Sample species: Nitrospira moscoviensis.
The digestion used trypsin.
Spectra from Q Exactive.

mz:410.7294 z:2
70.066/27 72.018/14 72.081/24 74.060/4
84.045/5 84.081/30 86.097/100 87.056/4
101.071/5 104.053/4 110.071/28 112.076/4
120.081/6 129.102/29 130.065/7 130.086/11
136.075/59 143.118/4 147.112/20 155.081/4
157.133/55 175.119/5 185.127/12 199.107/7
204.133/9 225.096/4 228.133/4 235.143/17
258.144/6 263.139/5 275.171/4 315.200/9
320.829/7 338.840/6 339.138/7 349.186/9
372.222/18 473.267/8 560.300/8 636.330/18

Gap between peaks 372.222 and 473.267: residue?
Observed difference: 101.045. Matching residue: threonine (T). Residue mass: 101.048.

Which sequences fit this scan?
ALYTGPAK
Match probability: 99%
Also possible: none

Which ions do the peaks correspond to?
70.066 [Imm-P], 74.060 [Imm-T], 84.081 [Imm-K-NH3], 86.097 [Imm-L/I], 129.102 [y1-H2O], 130.086 [y1-NH3], 136.075 [Imm-Y], 147.112 [y1], 155.081 [int(GP)], 157.133 [a2], 185.127 [b2], 228.133 [y5-H2O²⁺], 315.200 [y3], 372.222 [y4], 473.267 [y5], 636.330 [y6]

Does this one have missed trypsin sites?
Count: 0.

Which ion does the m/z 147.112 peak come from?
m/z 147.112 = y1; the last residue (K), charge 1+.

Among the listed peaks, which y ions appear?
y1, y3, y4, y5 and y6.

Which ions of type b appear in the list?
b2.